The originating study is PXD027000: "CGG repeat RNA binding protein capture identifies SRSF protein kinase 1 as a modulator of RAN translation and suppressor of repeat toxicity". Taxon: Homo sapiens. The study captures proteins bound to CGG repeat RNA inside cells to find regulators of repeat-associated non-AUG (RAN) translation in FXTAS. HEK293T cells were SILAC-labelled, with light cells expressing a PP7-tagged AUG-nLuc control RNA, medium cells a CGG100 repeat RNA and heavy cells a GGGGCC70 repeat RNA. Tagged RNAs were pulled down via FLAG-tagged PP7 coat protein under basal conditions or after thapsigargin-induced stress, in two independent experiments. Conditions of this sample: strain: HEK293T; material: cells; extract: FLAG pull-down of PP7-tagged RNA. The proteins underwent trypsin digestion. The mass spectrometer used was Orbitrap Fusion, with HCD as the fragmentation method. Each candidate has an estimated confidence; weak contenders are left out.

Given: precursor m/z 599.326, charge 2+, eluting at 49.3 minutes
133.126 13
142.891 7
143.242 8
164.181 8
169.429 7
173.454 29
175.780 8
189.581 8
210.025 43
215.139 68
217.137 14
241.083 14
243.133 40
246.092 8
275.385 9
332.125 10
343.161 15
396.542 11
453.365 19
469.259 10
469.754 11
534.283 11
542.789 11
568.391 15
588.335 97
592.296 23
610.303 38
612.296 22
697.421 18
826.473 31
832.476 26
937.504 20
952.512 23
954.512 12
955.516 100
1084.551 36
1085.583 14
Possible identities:
1) LEEEEDGK(+4.03)LK(+4.03) (prob. 99%)
Molecular formula: C50H76[2H]8N12O21
Calculated monoisotopic mass: 1196.6376 Da
Bond coverage: 6 of 9
Observed mass: 1196.637 Da
Stretches of unproven order: G7-K10
Peaks accounted for:
133.13 y1-H2O
215.14 a2
243.13 b2
453.37 y4
469.26 y8-H2O++
469.75 y8-NH3++
542.79 y9++
568.39 y5
697.42 y6
826.47 y7
937.50 y8-H2O
955.52 y8
1084.55 y9